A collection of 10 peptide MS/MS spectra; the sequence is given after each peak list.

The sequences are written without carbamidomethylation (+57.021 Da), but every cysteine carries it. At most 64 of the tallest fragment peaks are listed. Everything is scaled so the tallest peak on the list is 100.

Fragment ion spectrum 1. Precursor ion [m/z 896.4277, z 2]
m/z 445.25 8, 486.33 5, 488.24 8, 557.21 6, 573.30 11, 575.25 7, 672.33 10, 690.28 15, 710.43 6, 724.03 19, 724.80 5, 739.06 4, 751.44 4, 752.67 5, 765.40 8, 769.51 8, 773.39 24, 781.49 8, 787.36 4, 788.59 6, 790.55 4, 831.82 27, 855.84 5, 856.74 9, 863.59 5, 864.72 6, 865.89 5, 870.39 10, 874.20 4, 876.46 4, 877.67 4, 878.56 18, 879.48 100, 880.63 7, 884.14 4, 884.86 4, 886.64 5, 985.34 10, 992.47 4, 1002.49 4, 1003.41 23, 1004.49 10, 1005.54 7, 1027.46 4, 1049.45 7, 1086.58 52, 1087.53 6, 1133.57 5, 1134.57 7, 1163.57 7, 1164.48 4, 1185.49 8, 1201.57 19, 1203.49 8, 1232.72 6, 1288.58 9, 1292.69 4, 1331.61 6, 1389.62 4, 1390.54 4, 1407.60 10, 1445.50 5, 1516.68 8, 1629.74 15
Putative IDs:
1) ASLIDENGNLNEEFAR (90%)
Formula: C75H118N22O29; Share of listed intensity explained: 13%; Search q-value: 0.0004; Order taken from the database: A1-I4, N11-R16
Peak annotations: {"y10-H2O^2": 573.30, "y6": 765.40, "y7": 878.56, "y8": 992.47, "b10": 1027.46, "y9": 1049.45, "y10": 1163.57, "y10 M+1": 1164.48, "y11": 1292.69, "y12-H2O": 1389.62, "y12": 1407.60}

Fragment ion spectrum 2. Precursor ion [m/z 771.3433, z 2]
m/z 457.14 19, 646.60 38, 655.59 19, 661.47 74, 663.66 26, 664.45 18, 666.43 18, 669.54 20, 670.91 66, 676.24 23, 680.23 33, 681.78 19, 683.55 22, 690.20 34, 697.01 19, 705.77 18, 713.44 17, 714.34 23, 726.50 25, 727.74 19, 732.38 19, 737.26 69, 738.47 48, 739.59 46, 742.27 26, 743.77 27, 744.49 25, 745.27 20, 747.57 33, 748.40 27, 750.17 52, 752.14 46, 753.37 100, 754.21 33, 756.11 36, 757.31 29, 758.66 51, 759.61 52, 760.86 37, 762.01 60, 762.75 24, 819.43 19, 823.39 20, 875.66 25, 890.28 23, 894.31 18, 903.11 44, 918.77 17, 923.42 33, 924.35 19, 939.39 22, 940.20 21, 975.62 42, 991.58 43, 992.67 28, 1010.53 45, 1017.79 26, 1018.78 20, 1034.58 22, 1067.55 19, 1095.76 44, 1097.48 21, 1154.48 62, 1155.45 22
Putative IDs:
1) NSWGSSWGDGGYIR (99%)
Formula: C68H92N20O22; Share of listed intensity explained: 22%; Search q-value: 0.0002; Order taken from the database: D9-R14
Peak annotations: {"y12^2": 670.91, "y6": 680.23, "y13^2": 714.34, "y7": 737.26, "precursor-H2O^2": 762.01, "y8": 923.42, "y8 M+1": 924.35, "y9": 1010.53, "y10": 1097.48, "y11": 1154.48, "y11 M+1": 1155.45}

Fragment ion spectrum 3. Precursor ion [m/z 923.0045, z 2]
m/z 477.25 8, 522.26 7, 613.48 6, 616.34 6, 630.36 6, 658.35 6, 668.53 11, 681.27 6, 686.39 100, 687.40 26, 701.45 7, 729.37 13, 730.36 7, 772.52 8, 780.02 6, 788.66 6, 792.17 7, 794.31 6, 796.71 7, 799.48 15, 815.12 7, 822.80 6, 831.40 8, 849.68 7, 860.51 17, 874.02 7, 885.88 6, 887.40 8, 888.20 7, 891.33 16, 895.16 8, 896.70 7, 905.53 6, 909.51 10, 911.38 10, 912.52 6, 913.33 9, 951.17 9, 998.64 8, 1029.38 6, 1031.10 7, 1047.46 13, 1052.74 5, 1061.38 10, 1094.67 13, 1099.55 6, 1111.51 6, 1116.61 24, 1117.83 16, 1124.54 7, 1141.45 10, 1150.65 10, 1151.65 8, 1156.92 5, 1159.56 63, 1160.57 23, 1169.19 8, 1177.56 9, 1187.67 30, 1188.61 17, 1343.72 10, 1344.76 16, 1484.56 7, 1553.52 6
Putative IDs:
1) WAMLGVAGM[Oxidation]LIPDLLTK (99%)
Formula: C85H141N19O22S2; Share of listed intensity explained: 46%; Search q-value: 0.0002; Order taken from the database: W1-L4, G5-V6, G8-L10, P12-K17
Peak annotations: {"a6": 630.36, "b6": 658.35, "y6": 686.39, "y6 M+1": 687.40, "a7": 701.45, "b7": 729.37, "b7 M+1": 730.36, "y7": 799.48, "y10-NH3": 1099.55, "y10": 1116.61, "b11": 1159.56, "b11 M+1": 1160.57, "y11": 1187.67, "y11 M+1": 1188.61, "y13": 1343.72}

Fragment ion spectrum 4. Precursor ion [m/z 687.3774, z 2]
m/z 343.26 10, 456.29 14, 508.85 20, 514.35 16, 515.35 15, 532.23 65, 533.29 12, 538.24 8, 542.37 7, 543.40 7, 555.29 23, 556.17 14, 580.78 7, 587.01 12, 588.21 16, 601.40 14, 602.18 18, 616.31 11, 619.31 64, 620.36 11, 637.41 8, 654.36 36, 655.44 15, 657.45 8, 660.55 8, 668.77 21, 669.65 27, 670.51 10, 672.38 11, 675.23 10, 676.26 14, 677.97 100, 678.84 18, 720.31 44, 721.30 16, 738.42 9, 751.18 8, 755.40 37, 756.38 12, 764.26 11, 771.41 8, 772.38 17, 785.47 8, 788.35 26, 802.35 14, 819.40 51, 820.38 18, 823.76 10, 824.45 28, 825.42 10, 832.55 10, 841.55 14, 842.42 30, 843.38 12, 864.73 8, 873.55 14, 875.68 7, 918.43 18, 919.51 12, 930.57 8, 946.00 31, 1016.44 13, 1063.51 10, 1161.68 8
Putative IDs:
1) NVELVVTSPLM[Oxidation]R (99%)
Formula: C59H104N16O19S; Share of listed intensity explained: 58%; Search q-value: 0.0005; Order taken from the database: N1-V2, P9-R12
Peak annotations: {"b3": 343.26, "b4": 456.29, "y4": 532.23, "y4 M+1": 533.29, "b5-NH3": 538.24, "b5": 555.29, "y10^2": 580.78, "y5": 619.31, "y5 M+1": 620.36, "b6-NH3": 637.41, "b6": 654.36, "b6 M+1": 655.44, "precursor-H2O^2": 677.97, "y6": 720.31, "y6 M+1": 721.30, "b7-NH3": 738.42, "b7": 755.40, "b7 M+1": 756.38, "y7-NH3": 802.35, "y7": 819.40, "y7 M+1": 820.38, "b8-H2O": 824.45, "b8": 842.42, "b8 M+1": 843.38, "y8": 918.43, "y8 M+1": 919.51}

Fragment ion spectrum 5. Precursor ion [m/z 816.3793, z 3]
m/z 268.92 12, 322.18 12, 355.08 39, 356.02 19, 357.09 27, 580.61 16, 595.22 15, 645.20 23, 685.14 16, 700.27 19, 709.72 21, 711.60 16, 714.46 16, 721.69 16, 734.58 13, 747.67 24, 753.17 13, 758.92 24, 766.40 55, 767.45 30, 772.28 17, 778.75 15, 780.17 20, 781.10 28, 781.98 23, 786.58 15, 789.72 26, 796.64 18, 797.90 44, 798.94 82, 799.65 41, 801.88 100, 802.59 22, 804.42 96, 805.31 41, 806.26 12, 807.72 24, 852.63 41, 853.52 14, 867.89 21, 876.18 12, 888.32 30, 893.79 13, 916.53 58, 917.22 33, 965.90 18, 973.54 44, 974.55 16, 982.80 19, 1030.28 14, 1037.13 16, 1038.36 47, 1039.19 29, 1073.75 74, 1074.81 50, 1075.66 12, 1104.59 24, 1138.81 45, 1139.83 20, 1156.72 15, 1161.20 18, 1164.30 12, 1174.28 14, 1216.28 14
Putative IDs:
1) ATEAENGATADQKPTEM[Oxidation]DVDLPK (99%)
Formula: C100H163N27O42S; Share of listed intensity explained: 39%; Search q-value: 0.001; Order taken from the database: A1-E3, N6-G7, D11-E16, M17-D20, L21-K23
Peak annotations: {"b4-H2O": 355.08, "y3": 357.09, "b12^2 or y10^2": 580.61, "y11^2 or a7": 645.20, "b15-H2O^2": 734.58, "y13^2": 766.40, "b16-H2O^2": 798.94, "y14^2": 801.88, "b16^2": 807.72, "y15^2": 852.63, "y16^2": 888.32, "y17^2 or b10": 916.53, "y18^2": 973.54, "b20-H2O^2": 1037.13, "y19^2": 1038.36, "y20^2": 1073.75}

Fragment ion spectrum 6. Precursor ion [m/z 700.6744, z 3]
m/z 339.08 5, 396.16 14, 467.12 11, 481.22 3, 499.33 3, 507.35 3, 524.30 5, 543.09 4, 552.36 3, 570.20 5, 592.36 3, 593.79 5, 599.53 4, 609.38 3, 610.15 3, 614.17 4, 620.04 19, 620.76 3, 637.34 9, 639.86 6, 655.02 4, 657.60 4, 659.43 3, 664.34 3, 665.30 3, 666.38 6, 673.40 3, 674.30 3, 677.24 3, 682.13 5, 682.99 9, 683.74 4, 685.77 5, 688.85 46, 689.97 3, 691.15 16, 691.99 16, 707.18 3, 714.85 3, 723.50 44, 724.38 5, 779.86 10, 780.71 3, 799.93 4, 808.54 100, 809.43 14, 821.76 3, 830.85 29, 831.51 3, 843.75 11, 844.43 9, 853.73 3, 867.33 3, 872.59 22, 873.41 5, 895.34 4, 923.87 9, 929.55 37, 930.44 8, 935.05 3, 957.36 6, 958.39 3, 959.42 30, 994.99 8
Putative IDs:
1) EINGAGINSSFAVHQDIDGR (90%)
Formula: C88H138N28O32; Share of listed intensity explained: 45%; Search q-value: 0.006; Order taken from the database: E1-I2, S9-R20
Peak annotations: {"b4-H2O": 396.16, "b5-H2O": 467.12, "y18^3": 620.04, "b7-H2O": 637.34, "y12^2": 666.38, "y13^2": 723.50, "y14^2": 779.86, "y15^2": 808.54, "y16^2": 843.75, "y17^2": 872.59, "y18^2": 929.55}

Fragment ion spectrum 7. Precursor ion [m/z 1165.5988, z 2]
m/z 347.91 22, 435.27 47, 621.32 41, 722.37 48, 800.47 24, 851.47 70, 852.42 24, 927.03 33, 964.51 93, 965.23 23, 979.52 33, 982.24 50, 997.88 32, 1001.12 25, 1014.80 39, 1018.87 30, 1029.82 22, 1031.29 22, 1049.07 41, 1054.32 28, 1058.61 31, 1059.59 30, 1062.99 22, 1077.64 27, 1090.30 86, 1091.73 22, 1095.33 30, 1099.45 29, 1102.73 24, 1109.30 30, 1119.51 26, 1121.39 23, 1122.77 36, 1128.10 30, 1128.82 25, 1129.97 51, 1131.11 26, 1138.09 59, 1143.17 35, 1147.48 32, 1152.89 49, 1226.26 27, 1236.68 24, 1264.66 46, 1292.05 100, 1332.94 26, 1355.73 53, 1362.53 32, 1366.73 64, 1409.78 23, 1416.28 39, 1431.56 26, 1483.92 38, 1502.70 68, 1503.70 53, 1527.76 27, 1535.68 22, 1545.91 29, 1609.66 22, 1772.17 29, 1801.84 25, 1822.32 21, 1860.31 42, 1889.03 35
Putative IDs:
1) SLLQSDALFDYILETSVYPR (99%)
Formula: C107H164N24O34; Share of listed intensity explained: 30%; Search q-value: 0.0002; Order taken from the database: S1-Q4, D6-L8, D10-Y11, S16-V17, Y18-R20
Peak annotations: {"y3": 435.27, "y5": 621.32, "y6": 722.37, "a8": 800.47, "y7": 851.47, "y7 M+1": 852.42, "y8": 964.51, "y9": 1077.64, "b11-NH3": 1236.68, "y11": 1355.73, "b12": 1366.73, "y12": 1502.70, "y12 M+1": 1503.70, "y15": 1801.84, "y16": 1889.03}

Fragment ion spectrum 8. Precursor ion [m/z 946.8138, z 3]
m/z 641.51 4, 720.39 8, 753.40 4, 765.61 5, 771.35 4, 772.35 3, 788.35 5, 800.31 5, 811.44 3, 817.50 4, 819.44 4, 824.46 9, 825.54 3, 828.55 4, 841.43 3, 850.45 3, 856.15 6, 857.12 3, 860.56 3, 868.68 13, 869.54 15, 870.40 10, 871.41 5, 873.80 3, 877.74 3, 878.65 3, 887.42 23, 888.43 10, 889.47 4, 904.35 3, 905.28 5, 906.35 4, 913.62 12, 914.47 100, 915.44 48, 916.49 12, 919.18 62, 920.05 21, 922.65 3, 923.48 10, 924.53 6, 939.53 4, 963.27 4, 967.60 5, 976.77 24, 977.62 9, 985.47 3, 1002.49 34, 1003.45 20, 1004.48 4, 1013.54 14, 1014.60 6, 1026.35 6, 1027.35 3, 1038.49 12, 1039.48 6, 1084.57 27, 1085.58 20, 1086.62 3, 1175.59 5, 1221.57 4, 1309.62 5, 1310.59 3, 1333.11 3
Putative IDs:
1) DSPNFNLVDPPIMNTVAVPSGGWAAIR (90%)
Formula: C127H196N34O38S; Share of listed intensity explained: 62%; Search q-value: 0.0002; Order taken from the database: D1-L7, P10-I12, M13-V16, S20-R27
Peak annotations: {"b7-NH3": 771.35, "b7": 788.35, "y8": 817.50, "b8": 887.42, "b8 M+1": 888.43, "b17^2": 913.62, "y9": 914.47, "y9 M+1": 915.44, "y18^2": 919.18, "y19^2": 976.77, "b9": 1002.49, "b9 M+1": 1003.45, "y10": 1013.54, "y10 M+1": 1014.60, "y11": 1084.57, "y11 M+1": 1085.58, "b12": 1309.62, "b12 M+1": 1310.59}

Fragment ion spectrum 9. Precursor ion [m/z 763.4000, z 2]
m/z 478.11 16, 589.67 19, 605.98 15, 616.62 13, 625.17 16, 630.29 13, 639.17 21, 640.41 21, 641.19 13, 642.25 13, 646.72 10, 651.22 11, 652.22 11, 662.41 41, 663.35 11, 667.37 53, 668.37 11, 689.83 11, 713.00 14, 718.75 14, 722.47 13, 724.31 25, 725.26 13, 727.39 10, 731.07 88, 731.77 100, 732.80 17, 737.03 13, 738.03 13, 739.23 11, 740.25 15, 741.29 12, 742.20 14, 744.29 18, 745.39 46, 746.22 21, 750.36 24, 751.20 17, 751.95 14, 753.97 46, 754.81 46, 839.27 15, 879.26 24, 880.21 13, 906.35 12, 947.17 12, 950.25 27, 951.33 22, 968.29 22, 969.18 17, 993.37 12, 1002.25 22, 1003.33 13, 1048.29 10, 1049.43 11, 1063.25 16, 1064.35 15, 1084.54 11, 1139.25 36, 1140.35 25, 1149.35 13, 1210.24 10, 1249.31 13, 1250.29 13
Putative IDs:
1) TTIM[Oxidation]LADLNDFKK (90%)
Formula: C67H112N16O22S; Share of listed intensity explained: 14%; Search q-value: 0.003; Order taken from the database: M4-A6, D7-L8, N9-K13
Peak annotations: {"y10^2": 605.98, "y5": 651.22, "y11^2": 662.41, "y12^2": 713.00, "b7-H2O": 744.29, "precursor-H2O^2": 753.97, "y7": 879.26, "y7 M+1": 880.21}

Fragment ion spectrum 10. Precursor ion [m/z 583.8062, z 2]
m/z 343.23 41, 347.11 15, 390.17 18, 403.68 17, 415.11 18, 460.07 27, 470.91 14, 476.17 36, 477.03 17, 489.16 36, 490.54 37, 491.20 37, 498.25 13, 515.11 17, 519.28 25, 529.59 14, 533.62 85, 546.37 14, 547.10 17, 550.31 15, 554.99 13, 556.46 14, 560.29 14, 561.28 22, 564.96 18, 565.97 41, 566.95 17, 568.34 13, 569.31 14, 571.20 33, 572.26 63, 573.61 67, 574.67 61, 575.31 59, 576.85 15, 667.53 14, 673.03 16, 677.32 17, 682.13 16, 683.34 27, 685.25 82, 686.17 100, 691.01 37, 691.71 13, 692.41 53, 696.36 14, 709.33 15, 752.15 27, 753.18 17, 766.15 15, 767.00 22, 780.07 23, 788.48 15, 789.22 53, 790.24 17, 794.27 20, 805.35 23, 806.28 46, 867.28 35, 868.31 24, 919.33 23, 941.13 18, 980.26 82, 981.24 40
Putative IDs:
1) SVIDYIEATR (99%)
Formula: C51H83N13O18; Share of listed intensity explained: 19%; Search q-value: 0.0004; Order taken from the database: S1-V2, Y5-I6, A8-R10
Peak annotations: {"y3": 347.11, "b4": 415.11, "y4": 476.17, "y8^2": 490.54, "b6": 691.01, "y6": 752.15, "y7": 867.28, "y7 M+1": 868.31, "y8": 980.26, "y8 M+1": 981.24}

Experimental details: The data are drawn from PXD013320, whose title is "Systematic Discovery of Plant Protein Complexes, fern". The sample comes from Ceratopteris richardii. Digested with trypsin. Acquired on Orbitrap Fusion. Fragments were measured at unit resolution, so match them within 0.5 m/z.